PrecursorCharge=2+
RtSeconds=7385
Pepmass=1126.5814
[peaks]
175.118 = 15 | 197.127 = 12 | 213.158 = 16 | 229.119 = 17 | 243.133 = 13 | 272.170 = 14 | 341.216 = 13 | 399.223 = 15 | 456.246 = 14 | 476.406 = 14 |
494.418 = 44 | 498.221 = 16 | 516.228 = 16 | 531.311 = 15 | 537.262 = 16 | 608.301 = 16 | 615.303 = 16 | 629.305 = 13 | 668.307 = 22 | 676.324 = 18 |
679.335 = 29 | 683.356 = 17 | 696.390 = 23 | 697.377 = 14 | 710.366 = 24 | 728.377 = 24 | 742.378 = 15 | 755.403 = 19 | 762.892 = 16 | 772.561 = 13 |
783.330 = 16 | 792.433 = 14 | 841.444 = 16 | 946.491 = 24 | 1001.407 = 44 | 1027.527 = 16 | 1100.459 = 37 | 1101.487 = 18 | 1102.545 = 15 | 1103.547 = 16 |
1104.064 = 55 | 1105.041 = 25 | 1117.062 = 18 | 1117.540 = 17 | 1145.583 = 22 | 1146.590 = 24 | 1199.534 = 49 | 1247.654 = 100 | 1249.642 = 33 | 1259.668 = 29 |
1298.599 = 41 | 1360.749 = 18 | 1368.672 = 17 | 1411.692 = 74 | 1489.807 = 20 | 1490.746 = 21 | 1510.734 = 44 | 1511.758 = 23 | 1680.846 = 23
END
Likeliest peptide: ILSEEGLVIVVVSMDMNEFK
Certainty: confident, 99%
Formula: C100H166N22O32S2
Theoretical neutral mass: 2251.1480 Da
Matched intensity: 30%
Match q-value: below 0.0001
Protein: Ribonuclease J (rnj, A0ABM5LVU7)
Protein positions: 460-479
Peak identities: 399.223 (internal EGLV), 537.262 (y4+), 629.305 (b6+), 668.307 (y5+), 742.378 (b7+), 783.330 (y6+), 841.444 (b8+), 1001.407 (y8+), 1100.459 (y9+), 1199.534 (y10+), 1298.599 (y11+), 1411.692 (y12+), 1510.734 (y13+), 1680.846 (y15+)

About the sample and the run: The sample material stems from Bacillus atrophaeus ATCC 9372. Experimental condition: strain: ATCC 9372; material: spores; extract: SDS-PAGE single band, trypsin digest. Enzyme: trypsin. MS instrument: Q Exactive HF.